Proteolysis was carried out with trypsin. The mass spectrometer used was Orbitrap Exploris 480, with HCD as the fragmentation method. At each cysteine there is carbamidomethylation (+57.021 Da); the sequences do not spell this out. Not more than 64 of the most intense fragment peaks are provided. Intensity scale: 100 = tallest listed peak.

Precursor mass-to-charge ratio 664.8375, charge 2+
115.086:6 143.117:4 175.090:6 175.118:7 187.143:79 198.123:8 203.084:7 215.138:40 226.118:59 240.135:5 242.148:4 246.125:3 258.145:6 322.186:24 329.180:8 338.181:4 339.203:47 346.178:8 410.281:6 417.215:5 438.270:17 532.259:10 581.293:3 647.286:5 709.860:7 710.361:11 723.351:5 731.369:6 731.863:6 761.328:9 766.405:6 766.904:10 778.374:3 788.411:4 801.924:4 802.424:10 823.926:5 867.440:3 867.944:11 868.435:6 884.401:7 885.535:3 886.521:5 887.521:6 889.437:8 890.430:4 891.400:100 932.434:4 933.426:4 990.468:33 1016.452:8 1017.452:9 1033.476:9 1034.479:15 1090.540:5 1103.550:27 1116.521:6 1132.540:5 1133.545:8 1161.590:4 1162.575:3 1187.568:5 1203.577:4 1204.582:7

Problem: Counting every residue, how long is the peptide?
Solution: Residue count: 11.

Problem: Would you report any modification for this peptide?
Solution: No reportable modification.

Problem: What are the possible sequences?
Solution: PQIVPEPMDFR
How sure: secure, 98%

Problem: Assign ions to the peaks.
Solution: 175.12 [y1], 322.19 [y2], 891.40 [y7], 990.47 [y8], 1103.55 [y9], 226.12 [b2], 339.20 [b3], 438.27 [b4], 198.12 [a2], 242.15 [internal-QI]

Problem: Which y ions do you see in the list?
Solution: y1, y2, y7, y8 and y9.

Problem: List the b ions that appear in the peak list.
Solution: b2, b3 and b4.

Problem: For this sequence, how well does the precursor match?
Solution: The calculated m/z comes out at 664.8370, for an error of +0.7 ppm.